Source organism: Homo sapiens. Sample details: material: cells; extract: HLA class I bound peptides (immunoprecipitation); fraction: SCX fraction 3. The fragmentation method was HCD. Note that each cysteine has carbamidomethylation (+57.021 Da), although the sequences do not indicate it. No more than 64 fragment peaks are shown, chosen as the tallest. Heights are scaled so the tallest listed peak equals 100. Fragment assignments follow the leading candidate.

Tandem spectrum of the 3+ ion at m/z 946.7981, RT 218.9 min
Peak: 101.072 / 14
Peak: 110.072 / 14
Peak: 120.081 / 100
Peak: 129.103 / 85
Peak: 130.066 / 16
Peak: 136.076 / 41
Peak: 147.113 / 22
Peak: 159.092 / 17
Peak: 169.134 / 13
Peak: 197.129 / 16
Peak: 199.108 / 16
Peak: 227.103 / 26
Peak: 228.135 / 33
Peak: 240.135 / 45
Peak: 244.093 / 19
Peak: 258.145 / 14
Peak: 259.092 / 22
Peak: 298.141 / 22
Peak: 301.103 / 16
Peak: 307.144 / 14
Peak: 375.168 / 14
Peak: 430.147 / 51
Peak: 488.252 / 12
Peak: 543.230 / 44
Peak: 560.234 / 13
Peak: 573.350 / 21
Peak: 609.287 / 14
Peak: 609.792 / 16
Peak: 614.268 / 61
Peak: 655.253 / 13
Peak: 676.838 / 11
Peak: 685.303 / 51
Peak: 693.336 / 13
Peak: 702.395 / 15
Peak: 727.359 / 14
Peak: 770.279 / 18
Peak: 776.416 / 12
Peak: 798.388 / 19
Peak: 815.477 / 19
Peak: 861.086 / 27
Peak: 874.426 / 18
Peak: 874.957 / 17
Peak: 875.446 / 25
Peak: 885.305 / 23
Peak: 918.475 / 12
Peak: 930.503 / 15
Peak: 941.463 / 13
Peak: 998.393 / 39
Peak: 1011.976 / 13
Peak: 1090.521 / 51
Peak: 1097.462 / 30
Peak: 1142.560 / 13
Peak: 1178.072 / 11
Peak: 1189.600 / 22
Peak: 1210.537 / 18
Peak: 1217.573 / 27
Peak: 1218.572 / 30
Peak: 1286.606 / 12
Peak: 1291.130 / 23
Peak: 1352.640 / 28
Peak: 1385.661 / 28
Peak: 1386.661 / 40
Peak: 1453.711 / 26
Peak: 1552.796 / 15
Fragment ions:
- y1 +K, 147.113
- y5, 573.350
- y6 +E, 702.395
- y7 +L, 815.477
- y8 +D, 930.503
- y9 +C, 1090.521
- y10 +V, 1189.600
- y11 2+ +Y, 676.838
- y12 +T, 1453.711
- y12 2+, 727.359
- y13 +V, 1552.796
- y15 2+ +PV, 874.957
- y16 2+ +S, 918.475
- y19 2+ +FDW, 1142.560
- y20 2+ +A, 1178.072
- y22 2+ +PE, 1291.130
- y22 3+, 861.086
- b2 +KE, 258.145
- b11, 1286.606
- b12 +V, 1385.661
- b12 2+, 693.336
- y1-H2O, 129.103
- b2-H2O, 240.135
- b21-NH3 2+, 1210.537
- int PEA, 298.141
- int PEAFD, 560.234
- imm. F, 120.081
- imm. Y, 136.076
- imm. W, 159.092
- b12 isotope, 1386.661
Interpretation: KEPEAFDWSPVVTYVCDLEGNRVK
Estimated confidence: 99%
Modifications: only the fixed ones | Formula: C127H192N32O40S | Cleavages seen: 15 of 23 | Neutral mass: 2837.372 Da | Residues the ladder does not order: K1-E2, P3-E4, F6-W8, P10-V11, G20-V23